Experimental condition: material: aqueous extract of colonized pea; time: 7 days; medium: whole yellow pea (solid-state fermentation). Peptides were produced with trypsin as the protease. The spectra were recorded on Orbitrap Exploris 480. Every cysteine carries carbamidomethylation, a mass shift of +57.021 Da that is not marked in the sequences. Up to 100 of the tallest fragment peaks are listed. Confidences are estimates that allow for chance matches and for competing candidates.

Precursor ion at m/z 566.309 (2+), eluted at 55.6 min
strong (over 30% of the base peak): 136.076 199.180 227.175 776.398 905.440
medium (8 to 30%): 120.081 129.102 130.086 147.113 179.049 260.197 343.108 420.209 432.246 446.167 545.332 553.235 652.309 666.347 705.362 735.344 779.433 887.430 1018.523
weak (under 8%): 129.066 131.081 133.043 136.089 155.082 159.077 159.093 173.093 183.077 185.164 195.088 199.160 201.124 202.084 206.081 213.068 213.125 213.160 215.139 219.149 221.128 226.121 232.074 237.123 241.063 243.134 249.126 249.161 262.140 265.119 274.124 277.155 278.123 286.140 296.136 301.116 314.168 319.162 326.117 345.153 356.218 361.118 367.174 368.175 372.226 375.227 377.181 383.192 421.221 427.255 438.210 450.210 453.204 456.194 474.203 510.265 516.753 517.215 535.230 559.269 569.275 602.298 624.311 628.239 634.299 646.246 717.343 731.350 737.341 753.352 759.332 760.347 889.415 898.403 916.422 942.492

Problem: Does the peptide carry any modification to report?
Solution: No reportable modification.

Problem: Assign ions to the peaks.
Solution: 147.113: y(1) +K, 260.197: y(2) +L, 375.227: y(3) +D, 432.246: y(4) +G, 545.332: y(5) +L, 705.362: y(6) +C, 776.398: y(7) +A, 905.440: y(8) +E, 1018.523: y(9) +L, 227.175: b(2) +LL, 356.218: b(3) +E, 427.255: b(4) +A, 129.102: y(1)-H2O, 130.086: y(1)-NH3, 887.430: y(8)-H2O, 569.275: b(5)-H2O, 199.180: a(2), 215.139: internal LE-CO, 232.074: internal AC, 243.134: internal LE, 274.124: internal CL, 286.140: internal LGD, 314.168: internal LEA, 343.108: internal EAC-H2O, 361.118: internal EAC, 446.167: internal CLGD, 474.203: internal LEAC, 133.043: Imm-C(cam)

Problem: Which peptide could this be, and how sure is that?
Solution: LLEACLGDLK
Confidence: 99%
Also possible: none in contention
Probably co-isolated: GHTAADVTYIVFTGDK, charge 3, m/z 565.62; its peaks: 195.088: b(2), 262.140: y(2), 296.136: b(3), 319.162: y(3), 367.174: b(4), 420.209: y(4), 438.210: b(5), 553.235: b(6), 652.309: b(7), 666.347: y(6), 753.352: b(8), 779.433: y(7), 916.422: b(9), 942.492: y(8)